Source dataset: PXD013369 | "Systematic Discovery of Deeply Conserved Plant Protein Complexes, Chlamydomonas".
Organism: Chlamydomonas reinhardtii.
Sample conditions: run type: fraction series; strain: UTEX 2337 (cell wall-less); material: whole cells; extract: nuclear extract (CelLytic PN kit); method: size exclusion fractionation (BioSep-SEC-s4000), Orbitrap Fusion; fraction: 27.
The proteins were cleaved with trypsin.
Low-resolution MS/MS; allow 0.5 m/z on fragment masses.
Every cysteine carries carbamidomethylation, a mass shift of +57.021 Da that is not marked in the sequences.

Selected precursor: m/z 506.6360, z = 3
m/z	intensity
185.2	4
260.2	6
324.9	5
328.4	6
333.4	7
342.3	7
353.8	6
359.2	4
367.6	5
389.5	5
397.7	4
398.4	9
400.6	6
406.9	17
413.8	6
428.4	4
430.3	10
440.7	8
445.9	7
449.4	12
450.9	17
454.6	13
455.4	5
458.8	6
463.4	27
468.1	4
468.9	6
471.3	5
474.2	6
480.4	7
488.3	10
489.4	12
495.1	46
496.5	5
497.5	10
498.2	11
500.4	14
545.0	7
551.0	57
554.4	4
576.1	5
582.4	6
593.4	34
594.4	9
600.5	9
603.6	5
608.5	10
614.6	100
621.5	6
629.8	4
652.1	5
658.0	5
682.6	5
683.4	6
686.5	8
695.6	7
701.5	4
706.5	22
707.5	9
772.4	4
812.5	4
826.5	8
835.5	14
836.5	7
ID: KKPDLTELYAVLK (confidence 99%)
Formula: C71H120N16O20
Error: -0.2 ppm
Share of listed intensity explained: 29%
Protein match: Uncharacterized protein (CHLRE_07g313450v5, A0A2K3DII2)
Position in protein: 437-449
Neutral mass: 1516.886 Da
Stretches of unproven order: K2-L5, L12-K13
Ions assigned: 593.4 y5, 463.4 b8^2, 706.5 y6, 406.9 b7^2, 835.5 y7, 454.6 b8-18^2, 430.3 y4, 707.5 y6 iso1, 594.4 y5 iso1, 695.6 y12^2, 836.5 y7 iso1, 353.8 y6^2, 468.9 y8^2, 683.4 b6, 582.4 b5, 260.2 y2, 812.5 b7, 359.2 y3